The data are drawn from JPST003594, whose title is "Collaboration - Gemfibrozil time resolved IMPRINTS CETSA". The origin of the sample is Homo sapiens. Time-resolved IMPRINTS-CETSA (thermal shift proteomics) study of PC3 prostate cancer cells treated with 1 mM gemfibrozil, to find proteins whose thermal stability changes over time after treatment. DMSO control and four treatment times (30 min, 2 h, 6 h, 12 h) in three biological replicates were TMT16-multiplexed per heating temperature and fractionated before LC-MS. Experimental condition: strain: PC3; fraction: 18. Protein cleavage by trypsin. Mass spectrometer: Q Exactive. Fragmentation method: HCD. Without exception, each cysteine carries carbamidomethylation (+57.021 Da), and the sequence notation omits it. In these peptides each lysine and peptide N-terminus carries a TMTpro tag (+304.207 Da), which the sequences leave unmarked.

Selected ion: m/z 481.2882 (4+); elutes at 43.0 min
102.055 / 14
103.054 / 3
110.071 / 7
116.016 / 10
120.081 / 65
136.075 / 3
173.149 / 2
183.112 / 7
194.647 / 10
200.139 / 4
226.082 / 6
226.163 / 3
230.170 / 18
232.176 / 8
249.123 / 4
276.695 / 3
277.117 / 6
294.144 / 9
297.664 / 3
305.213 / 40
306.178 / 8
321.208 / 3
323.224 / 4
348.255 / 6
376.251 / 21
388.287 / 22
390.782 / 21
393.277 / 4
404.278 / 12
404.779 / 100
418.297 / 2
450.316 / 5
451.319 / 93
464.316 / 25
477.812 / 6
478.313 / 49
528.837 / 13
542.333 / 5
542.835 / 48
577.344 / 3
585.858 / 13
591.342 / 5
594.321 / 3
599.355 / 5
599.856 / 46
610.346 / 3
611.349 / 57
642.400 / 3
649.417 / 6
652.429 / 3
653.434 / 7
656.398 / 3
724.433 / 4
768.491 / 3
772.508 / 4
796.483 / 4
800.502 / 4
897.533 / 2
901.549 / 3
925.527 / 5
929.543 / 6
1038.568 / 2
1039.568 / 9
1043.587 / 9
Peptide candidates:
1. AKFENLCK, 0.99
Modified residues: only the fixed ones | Calculated monoisotopic mass: 1921.1277 Da | Precursor mass error: -2.1 ppm | Explained intensity: 65% | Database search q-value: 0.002 | Observed mass: 1921.124 Da | Order not fixed by the main ion series: none
Fragment assignments:
* 404.779 = b2 2+
* 451.319 = y1
* 120.081 = immonium F
* 611.349 = y2
* 478.313 = b3 2+
* 542.835 = b4 2+
* 599.856 = b5 2+
* 305.213 = intact tag
* 376.251 = b1
* 102.055 = immonium E
* 306.178 = y2 2+
* 277.117 = internal FE
* 348.255 = a1
* 591.342 = b5-NH3 2+
* 249.123 = internal FE-CO
* 724.433 = y3
* 656.398 = b6 2+
* 594.321 = y2-NH3
* 297.664 = y2-NH3 2+
* 226.163 = y1 2+